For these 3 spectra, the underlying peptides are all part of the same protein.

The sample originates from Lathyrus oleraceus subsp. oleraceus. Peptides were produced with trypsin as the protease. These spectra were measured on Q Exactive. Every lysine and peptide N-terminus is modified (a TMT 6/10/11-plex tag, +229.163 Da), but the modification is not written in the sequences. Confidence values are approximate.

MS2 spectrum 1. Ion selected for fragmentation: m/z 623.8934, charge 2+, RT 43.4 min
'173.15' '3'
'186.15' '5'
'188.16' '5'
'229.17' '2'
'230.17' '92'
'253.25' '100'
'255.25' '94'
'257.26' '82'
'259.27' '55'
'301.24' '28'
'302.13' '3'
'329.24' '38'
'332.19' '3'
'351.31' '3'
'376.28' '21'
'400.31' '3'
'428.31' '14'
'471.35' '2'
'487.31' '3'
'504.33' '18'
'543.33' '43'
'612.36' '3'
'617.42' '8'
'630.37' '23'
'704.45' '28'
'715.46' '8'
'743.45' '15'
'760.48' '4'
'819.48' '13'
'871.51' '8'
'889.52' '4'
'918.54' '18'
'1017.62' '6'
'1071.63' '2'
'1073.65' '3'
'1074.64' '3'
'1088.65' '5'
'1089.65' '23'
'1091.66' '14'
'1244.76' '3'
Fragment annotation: 376.28: y(1)+, 504.33: y(2)+, 617.42: y(3)+, 704.45: y(4)+, 819.48: y(5)+, 918.54: y(6)+, 329.24: b(1)+, 428.31: b(2)+, 543.33: b(3)+, 630.37: b(4)+, 743.45: b(5)+, 871.51: b(6)+, 487.31: y(2)-NH3+, 612.36: b(4)-H2O+, 301.24: a(1)+, 400.31: a(2)+, 715.46: a(5)+, 302.13: int. VDS, 230.17: cleaved tag
Candidate peptides:
* VVDSLQK 99%

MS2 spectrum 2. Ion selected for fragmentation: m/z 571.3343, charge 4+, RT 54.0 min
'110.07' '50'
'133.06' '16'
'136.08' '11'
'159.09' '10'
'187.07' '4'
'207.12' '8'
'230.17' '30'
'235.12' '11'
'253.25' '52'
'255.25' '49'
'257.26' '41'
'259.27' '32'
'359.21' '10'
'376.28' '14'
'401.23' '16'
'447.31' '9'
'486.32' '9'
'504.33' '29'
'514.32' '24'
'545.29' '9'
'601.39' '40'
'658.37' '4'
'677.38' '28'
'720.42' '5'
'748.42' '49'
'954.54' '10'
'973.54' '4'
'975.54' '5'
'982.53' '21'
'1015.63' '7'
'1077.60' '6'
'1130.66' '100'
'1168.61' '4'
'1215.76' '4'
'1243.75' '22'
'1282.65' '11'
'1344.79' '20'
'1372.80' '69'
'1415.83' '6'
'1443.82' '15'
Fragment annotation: 376.28: y(1)+, 447.31: y(2)+, 504.33: y(3)+, 601.39: y(4)+, 359.21: b(1)+, 545.29: b(2)+, 658.37: b(3)+, 1015.63: b(4)+, 1130.66: b(5)+, 1243.75: b(6)+, 1372.80: b(7)+, 1443.82: b(8)+, 486.32: y(3)-H2O+, 1215.76: a(6)+, 1344.79: a(7)+, 1415.83: a(8)+, 110.07: H immonium, 159.09: W immonium, 230.17: cleaved tag
Candidate peptides:
* EWIKDIEAHTPGAK 99%

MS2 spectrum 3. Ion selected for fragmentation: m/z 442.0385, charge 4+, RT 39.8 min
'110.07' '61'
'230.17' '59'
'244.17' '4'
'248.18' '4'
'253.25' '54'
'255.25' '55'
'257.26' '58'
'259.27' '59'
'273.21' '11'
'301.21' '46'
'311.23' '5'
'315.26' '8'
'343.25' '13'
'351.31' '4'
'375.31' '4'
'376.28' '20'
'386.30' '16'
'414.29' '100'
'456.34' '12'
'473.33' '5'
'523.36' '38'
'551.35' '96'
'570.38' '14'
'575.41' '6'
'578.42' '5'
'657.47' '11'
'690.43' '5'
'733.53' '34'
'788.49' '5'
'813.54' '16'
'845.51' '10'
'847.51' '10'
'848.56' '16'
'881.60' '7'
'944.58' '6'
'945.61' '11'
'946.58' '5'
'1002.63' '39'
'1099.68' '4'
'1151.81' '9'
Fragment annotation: 376.28: y(1)+, 733.53: y(2)+, 848.56: y(3)+, 945.61: y(4)+, 1002.63: y(5)+, 301.21: b(1)+, 414.29: b(2)+, 551.35: b(3)+, 273.21: a(1)+, 386.30: a(2)+, 523.36: a(3)+, 110.07: H immonium, 230.17: cleaved tag
Candidate peptides:
* ALHIVGPDKK 99%

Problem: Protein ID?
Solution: thioredoxin-dependent peroxiredoxin (KIW84_072235, A0A9D4ZWX1, Pisum sativum).

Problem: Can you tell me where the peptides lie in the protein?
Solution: EWIKDIEAHTPGAK (90-103), ALHIVGPDKK (138-147), VVDSLQK (168-174).

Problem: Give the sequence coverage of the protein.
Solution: Coverage 14% (31/228 residues).